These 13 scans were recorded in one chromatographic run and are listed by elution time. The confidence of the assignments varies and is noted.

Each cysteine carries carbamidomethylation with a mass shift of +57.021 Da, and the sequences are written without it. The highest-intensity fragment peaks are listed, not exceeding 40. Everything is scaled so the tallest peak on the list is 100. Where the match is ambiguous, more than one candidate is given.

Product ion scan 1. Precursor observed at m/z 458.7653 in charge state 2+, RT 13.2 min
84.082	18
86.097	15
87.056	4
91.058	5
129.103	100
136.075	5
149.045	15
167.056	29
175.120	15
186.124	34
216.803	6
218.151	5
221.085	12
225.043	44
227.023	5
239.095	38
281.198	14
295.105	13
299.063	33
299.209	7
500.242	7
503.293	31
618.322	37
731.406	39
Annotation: 175.120 y1 | 503.293 y5 | 618.322 y6 | 731.406 y7 | 186.124 b2 | 299.209 b3 | 281.198 b3-H2O | 84.082 immonium K-NH3 | 86.097 immonium L/I
Best hit: GKLDGSAIR, very likely
Molecular formula: C38H69N13O13

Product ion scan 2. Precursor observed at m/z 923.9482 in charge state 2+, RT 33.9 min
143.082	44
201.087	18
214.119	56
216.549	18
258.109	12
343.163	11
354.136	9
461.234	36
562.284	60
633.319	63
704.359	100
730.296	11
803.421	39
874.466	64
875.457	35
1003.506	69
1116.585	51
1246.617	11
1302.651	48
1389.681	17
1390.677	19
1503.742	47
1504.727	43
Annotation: 461.234 y5 | 562.284 y6 | 633.319 y7 | 704.359 y8 | 803.421 y9 | 874.466 y10 | 1003.506 y11 | 1116.585 y12 | 1302.651 y14 | 1389.681 y15 | 1503.742 y17 | 143.082 b2 | 214.119 b3 | 343.163 b4 | 730.296 b9 | 201.087 int. AE | 258.109 int. AEG | 1390.677 y15 isotope
Best hit: AAAEGGSGEIEAVAATGDAAK with an M+1 precursor, near certain
Molecular formula: C75H124N22O32

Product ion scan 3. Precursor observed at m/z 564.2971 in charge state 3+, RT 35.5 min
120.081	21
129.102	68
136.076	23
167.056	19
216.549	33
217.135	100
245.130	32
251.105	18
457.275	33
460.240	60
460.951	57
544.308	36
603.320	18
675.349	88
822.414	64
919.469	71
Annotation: 457.275 y5 | 544.308 y6 | 675.349 y7 | 822.414 y8 | 919.469 y9 | 460.240 y9++ | 245.130 b2 | 603.320 b5 | 129.102 y1-H2O | 217.135 a2 | 120.081 immonium F
Best hit: MLKTEPAPFMSPAAAK with an M+1 precursor, very likely
Molecular formula: C76H124N18O21S2

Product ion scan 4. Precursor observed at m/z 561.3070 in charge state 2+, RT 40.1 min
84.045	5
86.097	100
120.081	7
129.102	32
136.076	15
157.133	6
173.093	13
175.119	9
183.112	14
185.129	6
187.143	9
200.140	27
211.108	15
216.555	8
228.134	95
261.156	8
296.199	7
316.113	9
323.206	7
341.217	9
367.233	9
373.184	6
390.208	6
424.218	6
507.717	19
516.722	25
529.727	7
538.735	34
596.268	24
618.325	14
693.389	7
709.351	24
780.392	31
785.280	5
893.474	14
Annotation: 261.156 y2 | 424.218 y3 | 596.268 y5 | 709.351 y6 | 780.392 y7 | 893.474 y8 | 228.134 b2 | 341.217 b3 | 129.102 y1-H2O | 211.108 b2-NH3 | 323.206 b3-H2O | 200.140 a2 | 157.133 int. IA-CO | 185.129 int. IA | 86.097 immonium L/I | 136.076 immonium Y
Best hit: INIAIGDYNK with an M+1 precursor, near certain
Molecular formula: C50H81N13O16

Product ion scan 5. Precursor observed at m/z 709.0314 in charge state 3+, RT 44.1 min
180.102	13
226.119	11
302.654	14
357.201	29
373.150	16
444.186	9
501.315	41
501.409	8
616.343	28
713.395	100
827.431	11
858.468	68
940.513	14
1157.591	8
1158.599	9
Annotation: 501.315 y5 | 616.343 y6 | 713.395 y7 | 357.201 y7++ | 827.431 y8 | 940.513 y9 | 373.150 b3-NH3 | 444.186 b4-NH3 | 226.119 int. PQ
Best hit: QFNAVQNTGPQLNPN(+0.98)GGVIR, very likely
Molecular formula: C91H145N29O30

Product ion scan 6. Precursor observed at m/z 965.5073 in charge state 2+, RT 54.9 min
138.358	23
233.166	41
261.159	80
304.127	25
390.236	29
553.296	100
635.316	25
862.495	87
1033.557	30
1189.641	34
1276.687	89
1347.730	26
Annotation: 390.236 y4 | 553.296 y5 | 862.495 y8 | 1033.557 y10 | 1189.641 y12 | 1276.687 y13 | 1347.730 y14 | 261.159 b2 | 635.316 b6-H2O | 233.166 a2
Best hit: IFYSAASGVGNPIVYVGSK with an M+1 precursor, very likely
Molecular formula: C90H137N21O26

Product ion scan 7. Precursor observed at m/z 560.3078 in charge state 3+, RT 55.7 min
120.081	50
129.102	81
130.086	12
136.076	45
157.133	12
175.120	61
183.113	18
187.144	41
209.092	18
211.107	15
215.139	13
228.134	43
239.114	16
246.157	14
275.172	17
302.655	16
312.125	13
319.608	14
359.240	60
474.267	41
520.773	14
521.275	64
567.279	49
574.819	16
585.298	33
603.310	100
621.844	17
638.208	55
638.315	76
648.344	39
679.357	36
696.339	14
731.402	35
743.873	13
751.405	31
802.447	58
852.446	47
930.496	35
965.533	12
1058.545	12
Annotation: 275.172 y3 | 567.279 y5 | 638.315 y6 | 751.405 y7 | 852.446 y8 | 965.533 y9 | 228.134 b2 | 129.102 y1-H2O | 130.086 y1-NH3 | 474.267 y9-H2O++ | 211.107 b2-NH3 | 136.076 immonium Y
Best hit: LNPTTSVLTLAYEGAK with an M+1 precursor, very likely
Molecular formula: C75H124N18O25

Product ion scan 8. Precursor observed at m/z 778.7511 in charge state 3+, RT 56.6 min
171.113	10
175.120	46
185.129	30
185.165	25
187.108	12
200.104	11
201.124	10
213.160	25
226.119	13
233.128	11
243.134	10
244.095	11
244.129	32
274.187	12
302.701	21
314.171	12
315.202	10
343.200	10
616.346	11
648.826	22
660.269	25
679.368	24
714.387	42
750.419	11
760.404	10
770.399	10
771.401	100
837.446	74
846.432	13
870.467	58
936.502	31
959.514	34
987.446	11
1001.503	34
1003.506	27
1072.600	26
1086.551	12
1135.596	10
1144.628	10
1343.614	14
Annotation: 679.368 y7 | 750.419 y8 | 837.446 y9 | 936.502 y10 | 1135.596 y12 | 187.108 b2 | 244.129 b3 | 343.200 b4 | 616.346 y13-NH3++ | 226.119 b3-H2O | 315.202 a4 | 200.104 int. AAG
Best hit: SVGVIGAGQMGAGIAQVSAAAGYAVK with an M+1 precursor, very likely
Molecular formula: C101H169N29O32S

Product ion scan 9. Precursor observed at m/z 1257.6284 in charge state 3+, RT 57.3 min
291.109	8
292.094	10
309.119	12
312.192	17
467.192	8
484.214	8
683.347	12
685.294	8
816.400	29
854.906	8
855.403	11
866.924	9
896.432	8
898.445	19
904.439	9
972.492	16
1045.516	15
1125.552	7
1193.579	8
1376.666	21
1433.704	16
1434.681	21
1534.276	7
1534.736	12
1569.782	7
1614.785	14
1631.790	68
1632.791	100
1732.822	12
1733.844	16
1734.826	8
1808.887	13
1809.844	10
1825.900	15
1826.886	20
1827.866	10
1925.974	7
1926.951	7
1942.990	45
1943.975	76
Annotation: 683.347 y6 | 898.445 y8 | 1045.516 y9 | 1376.666 y12 | 1433.704 y13 | 1534.736 y14 | 1631.790 y15 | 816.400 y15++ | 1732.822 y16 | 866.924 y16++ | 1942.990 y18 | 1534.276 y30++ | 1569.782 y31++ | 1827.866 y36++ | 484.214 b5 | 1826.886 b19 | 1614.785 y15-NH3 | 1925.974 y18-NH3 | 309.119 b3-NH3 | 467.192 b5-NH3 | 685.294 b7-NH3 | 855.403 b18-H2O++ | 1808.887 b19-H2O | 1809.844 b19-NH3 | 312.192 int. PLT | 1632.791 y15 isotope
Best hit: NPNGTFAGQ(+0.98)SSVIHGGTTVPLTPTGPSFFSQGFNFAK with an M+2 precursor, toss-up / NPNGTFAGQSSVIHGGTTVPLTPTGPSFFSQGFNFAK with an M+3 precursor, toss-up

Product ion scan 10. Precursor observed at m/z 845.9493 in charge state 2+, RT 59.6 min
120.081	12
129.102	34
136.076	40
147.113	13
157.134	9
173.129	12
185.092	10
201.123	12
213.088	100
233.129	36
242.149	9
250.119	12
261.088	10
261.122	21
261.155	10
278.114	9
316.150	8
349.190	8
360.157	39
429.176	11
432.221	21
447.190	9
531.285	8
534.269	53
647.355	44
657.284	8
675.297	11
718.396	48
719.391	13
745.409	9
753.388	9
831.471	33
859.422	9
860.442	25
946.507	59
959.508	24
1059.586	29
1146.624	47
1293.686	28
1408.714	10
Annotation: 147.113 y1 | 349.190 y3 | 534.269 y5 | 647.355 y6 | 718.396 y7 | 831.471 y8 | 946.507 y9 | 1059.586 y10 | 1146.624 y11 | 1293.686 y12 | 1408.714 y13 | 753.388 y14++ | 859.422 b8 | 129.102 y1-H2O | 201.123 y2-NH3 | 157.134 a2 | 185.092 int. PD-CO | 213.088 int. PD | 242.149 int. ALG | 316.150 int. SLD | 360.157 int. PDF | 447.190 int. PDFS | 675.297 int. PDFSLD | 120.081 immonium F
Best hit: LAPDFSLDLALGQMAK with an M+1 precursor, near certain
Molecular formula: C76H124N18O23S

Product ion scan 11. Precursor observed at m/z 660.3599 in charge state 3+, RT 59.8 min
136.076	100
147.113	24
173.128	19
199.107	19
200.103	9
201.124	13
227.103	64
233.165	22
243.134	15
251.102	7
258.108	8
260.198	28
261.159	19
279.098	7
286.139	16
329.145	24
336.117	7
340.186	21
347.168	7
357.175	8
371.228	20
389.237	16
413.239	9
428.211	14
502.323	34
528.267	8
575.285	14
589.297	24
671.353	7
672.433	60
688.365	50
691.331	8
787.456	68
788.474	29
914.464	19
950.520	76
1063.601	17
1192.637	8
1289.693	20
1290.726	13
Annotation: 147.113 y1 | 260.198 y2 | 389.237 y3 | 502.323 y4 | 672.433 y6 | 787.456 y7 | 950.520 y8 | 1063.601 y9 | 1192.637 y10 | 1289.693 y11 | 261.159 b2 | 589.297 b5 | 688.365 b6 | 914.464 b8 | 371.228 y3-H2O | 233.165 a2 | 199.107 int. PE-CO | 200.103 int. AQ | 227.103 int. PE | 243.134 int. EI | 251.102 int. YD-CO | 258.108 int. QE | 279.098 int. YD | 286.139 int. DGI | 329.145 int. AQE | 336.117 int. YDG | 340.186 int. PEI | 347.168 int. FAQ | 357.175 int. QEV | 413.239 int. GIIE | 428.211 int. AQEV | 136.076 immonium Y
Best hit: LFAQEVPEIYDGIIEIK with an M+2 precursor, near certain
Molecular formula: C93H145N19O28

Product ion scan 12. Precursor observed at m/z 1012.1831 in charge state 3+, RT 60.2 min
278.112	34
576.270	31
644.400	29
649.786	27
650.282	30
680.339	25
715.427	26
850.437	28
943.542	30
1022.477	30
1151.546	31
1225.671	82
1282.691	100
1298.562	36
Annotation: 644.400 y6 | 715.427 y7 | 943.542 y9 | 1225.671 y12 | 1282.691 y13 | 680.339 b6 | 1022.477 b10 | 1151.546 b11 | 576.270 b11++ | 1298.562 b12 | 649.786 b12++ | 650.282 b12++ isotope
Best hit: TVNVHEVGADEM(+15.99)ILDLGPNAVEALGDVLK, toss-up / TVNVHEVAGDEM(+15.99)ILDLGPNAVEALGDVLK, toss-up

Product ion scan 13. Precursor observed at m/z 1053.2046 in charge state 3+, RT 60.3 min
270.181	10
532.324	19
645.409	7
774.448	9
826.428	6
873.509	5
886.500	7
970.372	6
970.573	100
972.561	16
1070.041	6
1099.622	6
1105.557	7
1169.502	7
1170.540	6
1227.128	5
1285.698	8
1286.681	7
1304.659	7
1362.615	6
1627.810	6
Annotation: 532.324 y4 | 645.409 y5 | 774.448 y6 | 873.509 y7 | 970.573 y8 | 1099.622 y9 | 1285.698 y10 | 1070.041 y18++ | 1105.557 y19++ | 1304.659 y23++ | 270.181 b3
Best hit: GLVYDGVLEAPKGETPEDWEPVELPLFR with an M+2 precursor, very likely
Molecular formula: C146H219N33O45

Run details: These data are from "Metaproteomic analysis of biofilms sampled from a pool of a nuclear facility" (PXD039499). Sample conditions: organism: biofilm bacterial community (Sphingomonas, Caulobacter, Acidovorax); material: biofilm scraped from pool wall; setting: storage pool for radioactive materials in a nuclear facility. The peptides result from digestion with trypsin. Spectrometer: Q Exactive HF.